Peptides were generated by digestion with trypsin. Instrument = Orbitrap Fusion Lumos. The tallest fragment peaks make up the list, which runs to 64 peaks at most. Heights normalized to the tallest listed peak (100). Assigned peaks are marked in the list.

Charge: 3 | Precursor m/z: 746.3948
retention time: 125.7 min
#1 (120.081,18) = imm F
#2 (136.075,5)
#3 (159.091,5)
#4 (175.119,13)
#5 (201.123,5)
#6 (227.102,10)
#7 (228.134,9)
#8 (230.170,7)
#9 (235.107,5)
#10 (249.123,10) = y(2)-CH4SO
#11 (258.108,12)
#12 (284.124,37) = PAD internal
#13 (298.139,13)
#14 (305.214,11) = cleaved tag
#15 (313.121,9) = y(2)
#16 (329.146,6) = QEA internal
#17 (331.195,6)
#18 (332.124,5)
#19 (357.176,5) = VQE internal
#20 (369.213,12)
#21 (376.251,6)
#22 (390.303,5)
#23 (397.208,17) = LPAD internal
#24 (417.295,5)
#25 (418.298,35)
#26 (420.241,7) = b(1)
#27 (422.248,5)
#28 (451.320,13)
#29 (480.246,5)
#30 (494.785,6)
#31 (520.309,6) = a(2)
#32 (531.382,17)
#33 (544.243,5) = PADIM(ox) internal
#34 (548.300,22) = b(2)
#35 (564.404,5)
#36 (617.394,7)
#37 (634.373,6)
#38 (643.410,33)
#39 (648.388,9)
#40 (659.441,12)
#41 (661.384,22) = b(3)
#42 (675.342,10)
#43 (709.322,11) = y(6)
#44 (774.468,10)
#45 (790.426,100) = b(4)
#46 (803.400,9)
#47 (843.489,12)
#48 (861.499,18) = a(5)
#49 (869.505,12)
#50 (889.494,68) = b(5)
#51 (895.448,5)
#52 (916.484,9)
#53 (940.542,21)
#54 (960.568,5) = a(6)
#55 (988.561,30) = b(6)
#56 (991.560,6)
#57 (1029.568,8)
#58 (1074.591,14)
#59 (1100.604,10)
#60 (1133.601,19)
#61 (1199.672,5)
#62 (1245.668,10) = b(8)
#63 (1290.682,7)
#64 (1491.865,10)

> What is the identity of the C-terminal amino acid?
F (phenylalanine).

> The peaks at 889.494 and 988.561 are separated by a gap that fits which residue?
They sit 99.067 apart, and that matches valine (V) (residue mass 99.068).

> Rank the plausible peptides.
(tmtpro)-DQLEVVQEAVLPADIM(ox)F, fairly confident

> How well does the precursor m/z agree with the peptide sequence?
The calculated m/z comes out at 746.3947, for an error of +0.2 ppm.